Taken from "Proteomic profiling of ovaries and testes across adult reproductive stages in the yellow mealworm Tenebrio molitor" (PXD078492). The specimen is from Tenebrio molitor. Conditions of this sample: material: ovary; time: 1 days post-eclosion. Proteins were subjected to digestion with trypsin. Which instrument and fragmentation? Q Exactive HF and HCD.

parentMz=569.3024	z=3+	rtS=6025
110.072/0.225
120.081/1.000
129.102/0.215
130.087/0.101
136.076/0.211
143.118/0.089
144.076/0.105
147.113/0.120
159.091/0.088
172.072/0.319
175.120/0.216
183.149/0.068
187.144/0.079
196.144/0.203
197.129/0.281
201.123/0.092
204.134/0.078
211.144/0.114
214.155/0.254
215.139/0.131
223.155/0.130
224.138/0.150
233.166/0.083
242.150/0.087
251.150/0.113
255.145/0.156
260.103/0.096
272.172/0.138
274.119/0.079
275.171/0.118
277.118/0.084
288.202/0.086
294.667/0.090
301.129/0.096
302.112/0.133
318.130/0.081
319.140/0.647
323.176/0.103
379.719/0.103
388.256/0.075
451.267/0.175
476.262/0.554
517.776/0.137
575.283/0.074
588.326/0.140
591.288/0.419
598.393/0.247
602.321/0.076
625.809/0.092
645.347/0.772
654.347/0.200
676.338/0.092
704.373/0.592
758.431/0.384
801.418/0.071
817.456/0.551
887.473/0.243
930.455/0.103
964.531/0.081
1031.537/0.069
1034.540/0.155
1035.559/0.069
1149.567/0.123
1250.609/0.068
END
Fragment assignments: y1 175.120; y2 288.202; y3 451.267; y4 588.326; y4(2+) 294.667; y5 645.347; y5(2+) 323.176; y6 758.431; y6(2+) 379.719; y7 887.473; y8 1034.540; y8(2+) 517.776; y9 1149.567; y9(2+) 575.283; y10 1250.609; y10(2+) 625.809; y11(2+) 676.338; b2 242.150; b2-H2O 224.138; b6-H2O 654.347; b7-H2O 801.418; b8-H2O 930.455; a2 214.155; int LT-CO 187.144; int LT-H2O 197.129; int LT 215.139; int FE 277.118; int HY 301.129; int TTD 318.130; H immonium 110.072; F immonium 120.081; Y immonium 136.076
Suggested sequence: QLLTTDFEIGHYIR
Posterior probability: 0.99
Molecular formula: C78H120N20O23 | Monoisotopic mass: 1704.8835 Da | Mass error: +1.1 ppm | Intensity explained: 50% | Organism: Tenebrio molitor | Neutral mass: 1704.885 Da